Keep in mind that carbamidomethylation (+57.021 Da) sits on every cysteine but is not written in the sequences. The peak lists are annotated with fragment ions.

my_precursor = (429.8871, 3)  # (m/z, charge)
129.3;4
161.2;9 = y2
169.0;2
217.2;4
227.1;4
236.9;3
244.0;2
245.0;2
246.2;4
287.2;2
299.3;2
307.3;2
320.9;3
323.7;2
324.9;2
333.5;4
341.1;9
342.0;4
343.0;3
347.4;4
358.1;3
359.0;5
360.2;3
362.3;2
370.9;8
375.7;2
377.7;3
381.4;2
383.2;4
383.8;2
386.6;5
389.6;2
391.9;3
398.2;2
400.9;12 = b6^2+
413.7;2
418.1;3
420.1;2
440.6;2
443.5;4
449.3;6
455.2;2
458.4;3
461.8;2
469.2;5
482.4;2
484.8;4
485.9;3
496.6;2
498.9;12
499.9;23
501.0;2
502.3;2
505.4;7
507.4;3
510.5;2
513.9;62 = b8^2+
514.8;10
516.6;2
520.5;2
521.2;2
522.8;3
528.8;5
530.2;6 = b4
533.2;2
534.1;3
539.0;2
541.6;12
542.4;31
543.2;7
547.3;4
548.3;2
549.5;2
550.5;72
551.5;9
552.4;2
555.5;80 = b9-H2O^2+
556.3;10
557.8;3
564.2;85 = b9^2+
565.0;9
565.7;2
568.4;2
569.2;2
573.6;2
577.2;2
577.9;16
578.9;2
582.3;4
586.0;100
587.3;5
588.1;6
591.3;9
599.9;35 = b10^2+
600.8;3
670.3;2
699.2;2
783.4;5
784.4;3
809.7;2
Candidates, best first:
1) LMRENRPETAA | high, 99%
Formula: C52H90N18O18S; Theoretical neutral mass: 1286.6401 Da; Precursor error: -0.5 ppm; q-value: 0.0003; Organism: Methylorubrum extorquens; Measured neutral mass: 1286.639 Da; Residues the ladder does not order: L1-E4, N5-R6, P7-E8

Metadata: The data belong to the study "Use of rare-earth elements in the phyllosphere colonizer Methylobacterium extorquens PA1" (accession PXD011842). The sample was obtained from Methylorubrum extorquens PA1. Sample conditions: strain: PA1; material: bacterial cells. The protease here was trypsin. Fragmentation was carried out by HCD, with Orbitrap Fusion as the instrument. Fragment masses are of low resolution, good to about 0.5 m/z.